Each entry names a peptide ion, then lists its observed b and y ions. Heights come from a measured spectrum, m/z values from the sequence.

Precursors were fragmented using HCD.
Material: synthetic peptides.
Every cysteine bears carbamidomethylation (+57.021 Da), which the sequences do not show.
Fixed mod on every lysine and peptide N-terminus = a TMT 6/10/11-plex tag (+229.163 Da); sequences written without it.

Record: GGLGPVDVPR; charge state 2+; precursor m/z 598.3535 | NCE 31
{175.119, 140} = y1
{272.172, 160} = y2
{287.192, 40} = b1
{344.213, 50} = b2
{371.240, 999} = y3
{457.297, 120} = b3
{486.267, 20} = y4
{514.319, 160} = b4
{710.440, 40} = b6
{739.410, 50} = y7
{825.467, 669} = b7
{852.494, 10} = y8
{909.515, 20} = y9
{924.535, 110} = b8
{1021.588, 20} = b9

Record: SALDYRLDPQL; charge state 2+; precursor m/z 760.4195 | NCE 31
{317.202, 20} = b1
{357.213, 70} = y3
{388.239, 20} = b2
{468.261, 20} = b6^2
{501.323, 20} = b3
{582.317, 999} = b8^2
{616.350, 310} = b4
{694.872, 30} = b10^2
{779.414, 10} = b5
{904.489, 150} = y7
{1163.626, 30} = b8

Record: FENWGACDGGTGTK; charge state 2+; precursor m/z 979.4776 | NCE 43
{376.276, 619} = y1
{377.239, 769} = b1
{477.323, 200} = y2
{506.281, 999} = b2
{534.345, 390} = y3
{620.324, 859} = b3
{635.393, 160} = y4
{692.414, 120} = y5
{749.435, 559} = y6
{806.403, 200} = b4
{863.425, 280} = b5
{864.462, 150} = y7
{934.462, 120} = b6
{1024.493, 60} = y8
{1094.493, 40} = b7
{1095.530, 60} = y9
{1152.552, 120} = y10
{1209.520, 120} = b8